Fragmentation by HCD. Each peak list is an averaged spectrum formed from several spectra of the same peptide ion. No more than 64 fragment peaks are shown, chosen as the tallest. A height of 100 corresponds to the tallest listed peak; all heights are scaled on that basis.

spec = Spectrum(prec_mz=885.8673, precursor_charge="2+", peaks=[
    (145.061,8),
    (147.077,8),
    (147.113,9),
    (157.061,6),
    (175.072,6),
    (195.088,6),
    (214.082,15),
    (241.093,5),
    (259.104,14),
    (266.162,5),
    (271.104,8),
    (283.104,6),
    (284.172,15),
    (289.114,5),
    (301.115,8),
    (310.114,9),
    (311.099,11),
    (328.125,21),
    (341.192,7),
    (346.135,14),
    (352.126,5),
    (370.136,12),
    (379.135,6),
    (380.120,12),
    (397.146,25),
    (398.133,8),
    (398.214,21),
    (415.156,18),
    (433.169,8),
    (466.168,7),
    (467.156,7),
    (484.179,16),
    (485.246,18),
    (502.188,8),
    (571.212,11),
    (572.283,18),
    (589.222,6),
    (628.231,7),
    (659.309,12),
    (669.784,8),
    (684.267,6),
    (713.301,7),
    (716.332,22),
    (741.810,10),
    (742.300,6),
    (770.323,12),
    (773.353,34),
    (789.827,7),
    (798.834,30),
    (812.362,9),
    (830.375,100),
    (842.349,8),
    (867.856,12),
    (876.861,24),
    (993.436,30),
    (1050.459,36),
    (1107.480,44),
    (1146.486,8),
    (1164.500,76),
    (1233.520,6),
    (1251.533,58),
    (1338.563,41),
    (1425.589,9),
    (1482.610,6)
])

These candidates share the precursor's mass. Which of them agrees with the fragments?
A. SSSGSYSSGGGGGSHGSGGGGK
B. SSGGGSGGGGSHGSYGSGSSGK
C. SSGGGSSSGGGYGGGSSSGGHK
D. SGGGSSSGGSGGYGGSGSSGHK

C; SSGGGSSSGGGYGGGSSSGGHK. How many b and y ions match? 4 for A, 14 for B, 28 for C and 19 for D.

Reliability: 99%
Labelled peaks:
- 145.061: SG internal
- 147.077: a2
- 147.113: y1
- 157.061: b2-H2O
- 175.072: b2
- 195.088: GH internal
- 214.082: b3-H2O
- 259.104: SGGG internal
- 266.162: y2-H2O
- 271.104: b4-H2O
- 284.172: y2
- 289.114: b4
- 328.125: b5-H2O
- 341.192: y3
- 346.135: b5
- 398.214: y4
- 415.156: b6-H2O
- 433.169: b6
- 485.246: y5
- 502.188: b7-H2O
- 572.283: y6
- 589.222: b8-H2O
- 659.309: y7
- 669.784: y16^2
- 713.301: y17^2
- 716.332: y8
- 741.810: y18^2
- 742.300: y18^2 iso1
- 770.323: y19^2
- 773.353: y9
- 789.827: y20-H2O^2
- 798.834: y20^2
- 812.362: y10-H2O
- 830.375: y10
- 842.349: y21^2
- 876.861: precursor-H2O^2
- 993.436: y11
- 1050.459: y12
- 1107.480: y13
- 1146.486: y14-H2O
- 1164.500: y14
- 1233.520: y15-H2O
- 1251.533: y15
- 1338.563: y16
- 1425.589: y17
- 1482.610: y18